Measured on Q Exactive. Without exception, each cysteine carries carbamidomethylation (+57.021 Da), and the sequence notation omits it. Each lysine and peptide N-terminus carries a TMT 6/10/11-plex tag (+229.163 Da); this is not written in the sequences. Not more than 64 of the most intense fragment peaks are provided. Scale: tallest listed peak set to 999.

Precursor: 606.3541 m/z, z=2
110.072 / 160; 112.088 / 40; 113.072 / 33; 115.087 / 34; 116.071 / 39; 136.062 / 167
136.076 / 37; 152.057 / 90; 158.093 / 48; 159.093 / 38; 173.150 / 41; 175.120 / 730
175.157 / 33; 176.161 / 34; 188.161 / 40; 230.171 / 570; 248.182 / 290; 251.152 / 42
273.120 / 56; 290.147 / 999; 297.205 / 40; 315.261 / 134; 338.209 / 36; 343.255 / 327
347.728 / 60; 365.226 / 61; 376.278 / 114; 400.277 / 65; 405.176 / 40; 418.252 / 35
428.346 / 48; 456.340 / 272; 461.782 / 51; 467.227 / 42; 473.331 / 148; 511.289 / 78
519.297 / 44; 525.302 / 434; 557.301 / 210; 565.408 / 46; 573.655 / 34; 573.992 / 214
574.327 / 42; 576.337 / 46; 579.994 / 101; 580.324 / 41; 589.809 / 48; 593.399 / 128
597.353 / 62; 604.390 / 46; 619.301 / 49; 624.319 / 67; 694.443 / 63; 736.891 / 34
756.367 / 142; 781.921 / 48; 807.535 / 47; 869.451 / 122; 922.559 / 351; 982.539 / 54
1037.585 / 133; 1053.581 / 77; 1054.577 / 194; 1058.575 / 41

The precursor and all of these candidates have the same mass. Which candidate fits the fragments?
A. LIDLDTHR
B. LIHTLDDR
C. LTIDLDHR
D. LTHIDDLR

The answer is LIHTLDDR, option B. How many b and y ions does each candidate match? 7 for A, 16 for B, 5 for C and 7 for D.

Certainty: secure, 99%
Peaks accounted for: 110.072 Imm-H, 112.088 Imm-R-NH3, 158.093 y1-NH3, 175.120 y1, 230.171 tag ion, 251.152 internal IH, 273.120 y2-NH3, 290.147 y2, 315.261 a1, 343.255 b1, 347.728 b4++, 405.176 y3, 428.346 a2, 456.340 b2, 461.782 b6++, 467.227 internal HTLD, 519.297 b7++, 565.408 a3, 593.399 b3, 597.353 p-H2O++, 619.301 y5, 694.443 b4, 756.367 y6, 807.535 b5, 869.451 y7, 922.559 b6, 1037.585 b7